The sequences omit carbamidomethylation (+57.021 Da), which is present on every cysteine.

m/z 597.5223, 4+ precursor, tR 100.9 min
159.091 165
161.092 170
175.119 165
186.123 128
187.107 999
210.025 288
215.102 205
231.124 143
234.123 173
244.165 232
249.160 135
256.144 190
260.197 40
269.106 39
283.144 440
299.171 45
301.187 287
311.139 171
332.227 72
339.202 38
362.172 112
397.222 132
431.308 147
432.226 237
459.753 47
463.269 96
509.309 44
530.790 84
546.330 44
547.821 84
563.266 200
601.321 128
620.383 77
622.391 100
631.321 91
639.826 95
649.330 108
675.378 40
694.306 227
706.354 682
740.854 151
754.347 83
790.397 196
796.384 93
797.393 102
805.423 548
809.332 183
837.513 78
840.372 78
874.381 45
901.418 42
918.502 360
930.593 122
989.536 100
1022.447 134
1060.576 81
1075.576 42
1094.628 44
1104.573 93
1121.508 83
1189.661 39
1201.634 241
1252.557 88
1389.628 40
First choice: DVFYVDDKHM(+15.99)VNVDMMMGPK
How sure: 90%
Alternatives: none
Mods: oxidation on M10
Theoretical neutral mass: 2386.0466 Da
Precursor mass error: +5.7 ppm
Cleavages seen: 10 of 19
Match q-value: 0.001
Organism: Salmo salar
Order not shown by the fragments: D1-V2, Y4-M10, N12-V13, P19-K20
Fragment assignments: a2+ at 187.107, y3+ at 301.187, y4+ at 432.226, y2+ at 244.165, y6+ at 694.306, b2+ at 215.102, y5+ at 563.266, y7+ at 809.332, y9+ at 1022.447, b3+ at 362.172, y10+ at 1121.508

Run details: This sample is of Salmo salar origin. Sample conditions: material: blood plasma. Enzyme: trypsin. Recorded on Q Exactive.